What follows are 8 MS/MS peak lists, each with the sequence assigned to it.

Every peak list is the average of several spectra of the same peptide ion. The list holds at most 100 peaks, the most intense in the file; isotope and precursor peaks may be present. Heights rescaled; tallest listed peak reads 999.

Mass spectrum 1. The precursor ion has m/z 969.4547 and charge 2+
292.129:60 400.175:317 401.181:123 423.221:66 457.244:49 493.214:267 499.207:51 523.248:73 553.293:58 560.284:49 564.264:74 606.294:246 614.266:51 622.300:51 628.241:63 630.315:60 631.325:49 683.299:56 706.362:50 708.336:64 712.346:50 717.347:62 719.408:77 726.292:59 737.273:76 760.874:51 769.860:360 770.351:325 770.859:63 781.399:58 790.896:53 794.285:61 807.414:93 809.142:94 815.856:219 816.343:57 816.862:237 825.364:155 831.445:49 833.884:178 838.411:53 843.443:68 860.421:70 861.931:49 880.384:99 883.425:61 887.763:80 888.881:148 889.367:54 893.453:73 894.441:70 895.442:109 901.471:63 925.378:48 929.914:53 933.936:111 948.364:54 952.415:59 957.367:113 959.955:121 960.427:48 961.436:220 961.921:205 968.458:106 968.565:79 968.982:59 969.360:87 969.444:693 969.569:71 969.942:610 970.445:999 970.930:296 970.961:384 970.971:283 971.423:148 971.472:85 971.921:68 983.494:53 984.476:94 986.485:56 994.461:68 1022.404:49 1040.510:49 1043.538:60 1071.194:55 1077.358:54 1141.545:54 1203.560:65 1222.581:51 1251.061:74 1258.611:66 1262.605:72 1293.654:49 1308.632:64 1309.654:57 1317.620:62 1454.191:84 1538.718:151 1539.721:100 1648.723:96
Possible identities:
1) DGVQPDNATFSTVISC(+57.02)AR - 0.99
Modified residues: carbamidomethylation on C16
Chemical formula: C80H128N24O30S
Cleavages seen: 9 of 17
Peak identities:
  493.21 y_4
  606.29 y_5
  893.45 y_8
  1040.51 y_9
  1141.55 y_10
  1538.72 y_14
  769.86 y_14^2
  833.88 y_15^2
  883.43 y_16^2
  400.18 b_4
  726.29 b_7
  1308.63 y_12-H2O
  712.35 y_13-H2O^2
  760.87 y_14-H2O^2
  1648.72 y_15-H2O
  825.36 y_15-NH3^2
  880.38 b_9-H2O
  960.43 prec-H2O^2
  969.44 prec^2
  499.21 int. PDNAT
  401.18 b_4 M+1
  770.35 y_14^2 M+1
  770.86 y_14^2 M+2
  969.94 prec^2 M+1
  970.45 prec^2 M+2
  970.96 prec^2 M+3
  1309.65 y_12-H2O M+1
  1539.72 y_14 M+1

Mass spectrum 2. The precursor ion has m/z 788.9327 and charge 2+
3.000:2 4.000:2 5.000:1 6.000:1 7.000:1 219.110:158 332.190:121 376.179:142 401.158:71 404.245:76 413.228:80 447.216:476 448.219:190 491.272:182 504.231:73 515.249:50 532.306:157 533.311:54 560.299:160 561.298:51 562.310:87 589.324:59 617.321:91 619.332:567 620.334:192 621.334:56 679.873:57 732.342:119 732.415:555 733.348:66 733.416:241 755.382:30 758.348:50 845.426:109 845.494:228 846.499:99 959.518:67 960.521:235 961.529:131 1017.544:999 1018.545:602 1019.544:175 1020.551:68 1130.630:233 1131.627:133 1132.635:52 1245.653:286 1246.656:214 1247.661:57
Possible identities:
1) AFIDIGDILGASGSIK - 0.99
Modified residues: none
Chemical formula: C71H117N17O23
Cleavages seen: 11 of 15
Peak identities:
  404.25 y_4
  491.27 y_5
  562.31 y_6
  619.33 y_7
  732.42 y_8
  845.49 y_9
  960.52 y_10
  1017.54 y_11
  1130.63 y_12
  1245.65 y_13
  679.87 y_14^2
  219.11 b_2
  332.19 b_3
  447.22 b_4
  560.30 b_5
  617.32 b_6
  732.34 b_7
  845.43 b_8
  532.31 a_5
  589.32 a_6
  376.18 int. FID
  401.16 int. DIGD
  448.22 b_4 M+1
  533.31 a_5 M+1
  561.30 b_5 M+1
  620.33 y_7 M+1
  621.33 y_7 M+2
  733.35 b_7 M+1
  733.42 y_8 M+1
  846.50 y_9 M+1
  961.53 y_10 M+1
  1018.55 y_11 M+1
  1019.54 y_11 M+2
  1020.55 y_11 M+3
  1131.63 y_12 M+1
  1132.64 y_12 M+2
  1246.66 y_13 M+1
  1247.66 y_13 M+2

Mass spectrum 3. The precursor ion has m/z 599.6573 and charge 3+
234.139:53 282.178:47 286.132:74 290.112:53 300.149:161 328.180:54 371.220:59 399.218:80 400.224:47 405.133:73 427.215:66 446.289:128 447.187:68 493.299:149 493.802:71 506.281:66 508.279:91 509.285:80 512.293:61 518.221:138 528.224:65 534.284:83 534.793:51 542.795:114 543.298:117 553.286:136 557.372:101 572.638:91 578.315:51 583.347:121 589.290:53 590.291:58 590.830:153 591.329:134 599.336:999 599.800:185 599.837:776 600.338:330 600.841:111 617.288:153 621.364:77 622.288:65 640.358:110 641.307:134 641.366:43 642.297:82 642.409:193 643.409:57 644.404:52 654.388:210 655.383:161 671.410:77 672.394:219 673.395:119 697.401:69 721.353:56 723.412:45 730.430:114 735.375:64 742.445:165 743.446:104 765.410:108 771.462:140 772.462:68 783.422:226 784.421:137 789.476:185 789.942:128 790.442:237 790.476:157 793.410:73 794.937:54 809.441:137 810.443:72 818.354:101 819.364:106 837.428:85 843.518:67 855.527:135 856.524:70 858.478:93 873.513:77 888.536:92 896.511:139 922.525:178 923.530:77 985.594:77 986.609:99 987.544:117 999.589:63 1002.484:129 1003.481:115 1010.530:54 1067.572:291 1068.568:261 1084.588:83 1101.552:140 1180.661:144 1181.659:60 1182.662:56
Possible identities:
1) AM(+15.99)ADLVLGNLEAHVLSK - 0.99
Modified residues: oxidation on M2
Chemical formula: C78H133N21O25S
Cleavages seen: 13 of 16
Peak identities:
  234.14 y_2
  446.29 y_4
  583.35 y_5
  654.39 y_6
  783.42 y_7
  896.51 y_8
  1010.53 y_9
  1067.57 y_10
  534.28 y_10^2
  1180.66 y_11
  590.83 y_11^2
  640.36 y_12^2
  789.94 y_15^2
  290.11 b_3
  405.13 b_4
  518.22 b_5
  617.29 b_6
  765.41 y_7-H2O
  553.29 b_6-CH4SO
  837.43 b_9-CH4SO
  589.29 a_6
  578.32 prec-CH4SO^3
  300.15 int. ADL
  328.18 int. DLV
  399.22 int. ADLV
  447.19 int. M(+15.99)ADL
  400.22 int. ADLV M+1
  534.79 y_10^2 M+1
  591.33 y_11^2 M+1
  655.38 y_6 M+1
  784.42 y_7 M+1
  790.44 y_15^2 M+1
  1068.57 y_10 M+1
  1181.66 y_11 M+1
  1182.66 y_11 M+2

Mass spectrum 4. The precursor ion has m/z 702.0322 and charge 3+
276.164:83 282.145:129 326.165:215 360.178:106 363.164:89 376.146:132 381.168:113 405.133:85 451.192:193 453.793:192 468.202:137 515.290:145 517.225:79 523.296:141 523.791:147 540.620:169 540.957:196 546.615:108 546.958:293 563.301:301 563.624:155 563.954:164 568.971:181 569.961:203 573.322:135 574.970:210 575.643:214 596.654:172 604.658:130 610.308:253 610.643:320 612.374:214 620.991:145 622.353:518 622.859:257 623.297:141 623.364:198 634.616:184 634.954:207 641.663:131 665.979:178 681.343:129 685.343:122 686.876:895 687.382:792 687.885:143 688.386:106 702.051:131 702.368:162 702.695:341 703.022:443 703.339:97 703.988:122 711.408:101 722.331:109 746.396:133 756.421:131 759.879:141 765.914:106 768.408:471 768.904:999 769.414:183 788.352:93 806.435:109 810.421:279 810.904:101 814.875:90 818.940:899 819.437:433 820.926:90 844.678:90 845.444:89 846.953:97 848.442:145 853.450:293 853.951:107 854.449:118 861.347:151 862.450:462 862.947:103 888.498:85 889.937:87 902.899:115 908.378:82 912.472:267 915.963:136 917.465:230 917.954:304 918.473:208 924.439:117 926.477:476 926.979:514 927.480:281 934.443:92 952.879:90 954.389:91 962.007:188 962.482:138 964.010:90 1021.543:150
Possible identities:
1) ASALLRPHGAAVVEYTSQAY - 0.99
Modified residues: none
Chemical formula: C94H146N26O29
Cleavages seen: 9 of 19
Peak identities:
  381.17 y_3
  468.20 y_4
  861.35 y_7
  612.37 b_6
  523.30 b_11^2
  622.35 b_13^2
  686.88 b_14^2
  768.41 b_15^2
  818.94 b_16^2
  862.45 b_17^2
  926.48 b_18^2
  962.01 b_19^2
  363.16 y_3-H2O
  759.88 b_15-NH3^2
  810.42 b_16-NH3^2
  853.45 b_17-H2O^2
  917.47 b_18-H2O^2
  917.95 b_18-NH3^2
  523.79 b_11^2 M+1
  622.86 b_13^2 M+1
  623.36 b_13^2 M+2
  687.38 b_14^2 M+1
  687.89 b_14^2 M+2
  688.39 b_14^2 M+3
  819.44 b_16^2 M+1
  853.95 b_17-H2O^2 M+1
  854.45 b_17-H2O^2 M+2
  862.95 b_17^2 M+1
  926.98 b_18^2 M+1
  927.48 b_18^2 M+2

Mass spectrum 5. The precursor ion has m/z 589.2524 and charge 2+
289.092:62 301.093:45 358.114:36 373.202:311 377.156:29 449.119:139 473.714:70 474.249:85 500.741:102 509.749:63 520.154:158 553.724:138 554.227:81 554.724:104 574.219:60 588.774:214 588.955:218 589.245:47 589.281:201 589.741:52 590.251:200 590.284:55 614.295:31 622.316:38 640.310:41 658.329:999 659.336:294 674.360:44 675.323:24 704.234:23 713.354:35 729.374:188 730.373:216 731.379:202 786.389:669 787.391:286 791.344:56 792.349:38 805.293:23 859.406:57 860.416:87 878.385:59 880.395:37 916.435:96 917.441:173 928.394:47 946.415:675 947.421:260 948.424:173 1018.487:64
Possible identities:
1) AC(+57.02)C(+57.02)GAPSTPEK - 0.99
Modified residues: carbamidomethylation on C2 and carbamidomethylation on C3
Chemical formula: C46H76N14O18S2
Cleavages seen: 7 of 10
Peak identities:
  373.20 y_3
  474.25 y_4
  658.33 y_6
  729.37 y_7
  786.39 y_8
  946.42 y_9
  473.71 y_9^2
  553.72 y_10^2
  449.12 b_4
  520.15 b_5
  704.23 b_7
  805.29 b_8
  640.31 y_6-H2O
  928.39 y_9-H2O
  589.25 prec^2
  289.09 int. C(+57.02)GA
  554.23 y_10^2 M+1
  554.72 y_10^2 M+2
  589.74 prec^2 M+1
  659.34 y_6 M+1
  787.39 y_8 M+1
  947.42 y_9 M+1
  948.42 y_9 M+2

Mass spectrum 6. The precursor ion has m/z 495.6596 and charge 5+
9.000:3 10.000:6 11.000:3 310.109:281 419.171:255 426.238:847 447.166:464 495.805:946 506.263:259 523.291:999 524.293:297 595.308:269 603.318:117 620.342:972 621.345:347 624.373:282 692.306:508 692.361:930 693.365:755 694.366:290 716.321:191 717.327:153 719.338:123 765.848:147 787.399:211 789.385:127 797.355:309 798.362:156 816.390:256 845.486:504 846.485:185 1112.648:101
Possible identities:
1) DGHHPIGTPPSEHPAVPKPPPGPR - 0.90
Modified residues: none
Chemical formula: C111H168N34O31
Cleavages seen: 8 of 23
Peak identities:
  426.24 y_4
  523.29 y_5
  620.34 y_6
  845.49 y_8
  1112.65 y_11
  310.11 b_3
  447.17 b_4
  765.85 b_15^2
  506.26 y_5-NH3
  603.32 y_6-NH3
  797.36 b_8-H2O
  419.17 a_4
  524.29 y_5 M+1
  621.35 y_6 M+1
  798.36 b_8-H2O M+1
  846.49 y_8 M+1

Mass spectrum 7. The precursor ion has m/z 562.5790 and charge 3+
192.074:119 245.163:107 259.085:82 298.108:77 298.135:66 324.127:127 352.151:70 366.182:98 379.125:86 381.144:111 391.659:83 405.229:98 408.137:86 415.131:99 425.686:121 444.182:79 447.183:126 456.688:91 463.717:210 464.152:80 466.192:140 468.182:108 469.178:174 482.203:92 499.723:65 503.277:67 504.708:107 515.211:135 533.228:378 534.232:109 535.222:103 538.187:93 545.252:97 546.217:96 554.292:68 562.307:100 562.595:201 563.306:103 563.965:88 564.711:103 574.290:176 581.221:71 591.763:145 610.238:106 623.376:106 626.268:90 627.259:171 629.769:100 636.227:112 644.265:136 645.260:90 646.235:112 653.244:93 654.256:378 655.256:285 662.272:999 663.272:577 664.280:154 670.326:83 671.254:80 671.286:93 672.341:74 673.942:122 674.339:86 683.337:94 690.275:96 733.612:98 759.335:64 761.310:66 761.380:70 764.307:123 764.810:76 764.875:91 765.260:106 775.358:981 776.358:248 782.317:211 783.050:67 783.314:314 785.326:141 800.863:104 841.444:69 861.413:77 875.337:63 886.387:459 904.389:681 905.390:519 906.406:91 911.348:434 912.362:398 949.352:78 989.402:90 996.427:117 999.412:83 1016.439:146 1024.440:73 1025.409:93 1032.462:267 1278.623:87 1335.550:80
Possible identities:
1) AHDGSWQELEEC(+57.02)PK - 0.99
Modified residues: carbamidomethylation on C12
Chemical formula: C71H104N20O26S
Cleavages seen: 8 of 13
Peak identities:
  533.23 y_4
  662.27 y_5
  775.36 y_6
  904.39 y_7
  1032.46 y_8
  324.13 b_3
  381.14 b_4
  468.18 b_5
  654.26 b_6
  782.32 b_7
  391.66 b_7^2
  911.35 b_8
  1024.44 b_9
  515.21 y_4-H2O
  644.27 y_5-H2O
  645.26 y_5-NH3
  886.39 y_7-H2O
  444.18 y_7-NH3^2
  636.23 b_6-H2O
  764.31 b_7-H2O
  447.18 b_8-H2O^2
  761.31 b_13-H2O^2
  626.27 a_6
  259.09 int. EE
  534.23 y_4 M+1
  655.26 b_6 M+1
  663.27 y_5 M+1
  664.28 y_5 M+2
  776.36 y_6 M+1
  905.39 y_7 M+1
  906.41 y_7 M+2
  912.36 b_8 M+1

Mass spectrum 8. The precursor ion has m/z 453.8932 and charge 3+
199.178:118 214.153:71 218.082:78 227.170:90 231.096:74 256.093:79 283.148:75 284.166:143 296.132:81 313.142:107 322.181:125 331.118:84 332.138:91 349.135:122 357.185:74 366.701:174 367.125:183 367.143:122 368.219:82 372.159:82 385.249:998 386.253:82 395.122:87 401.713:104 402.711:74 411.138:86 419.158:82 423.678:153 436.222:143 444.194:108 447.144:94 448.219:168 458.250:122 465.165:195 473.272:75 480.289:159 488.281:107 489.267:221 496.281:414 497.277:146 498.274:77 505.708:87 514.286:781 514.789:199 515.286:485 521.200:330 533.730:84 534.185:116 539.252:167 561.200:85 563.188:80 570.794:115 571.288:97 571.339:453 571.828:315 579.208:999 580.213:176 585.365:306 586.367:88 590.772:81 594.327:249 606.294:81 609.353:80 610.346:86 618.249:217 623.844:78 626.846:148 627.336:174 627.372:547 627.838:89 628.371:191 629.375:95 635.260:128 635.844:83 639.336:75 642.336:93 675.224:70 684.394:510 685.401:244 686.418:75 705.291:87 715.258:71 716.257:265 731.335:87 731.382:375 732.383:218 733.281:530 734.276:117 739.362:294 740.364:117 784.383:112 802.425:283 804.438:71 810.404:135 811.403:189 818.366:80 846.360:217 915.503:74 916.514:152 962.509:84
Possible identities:
1) DPHDNPGLEPIR - 0.99
Modified residues: none
Chemical formula: C58H90N18O20
Cleavages seen: 6 of 11
Peak identities:
  385.25 y_3
  514.29 y_4
  627.37 y_5
  684.39 y_6
  465.17 b_4
  579.21 b_5
  733.28 b_7
  367.14 b_7^2
  846.36 b_8
  423.68 b_8^2
  368.22 y_3-NH3
  496.28 y_4-H2O
  610.35 y_5-NH3
  561.20 b_5-H2O
  715.26 b_7-H2O
  716.26 b_7-NH3
  705.29 a_7
  818.37 a_8
  367.13 int. HDN
  618.25 int. PHDNPG
  386.25 y_3 M+1
  497.28 y_4-H2O M+1
  498.27 y_4-H2O M+2
  515.29 y_4 M+1
  580.21 b_5 M+1
  628.37 y_5 M+1
  629.38 y_5 M+2
  685.40 y_6 M+1
  734.28 b_7 M+1

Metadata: Taxonomy: Zea mays. Fragmentation by CID.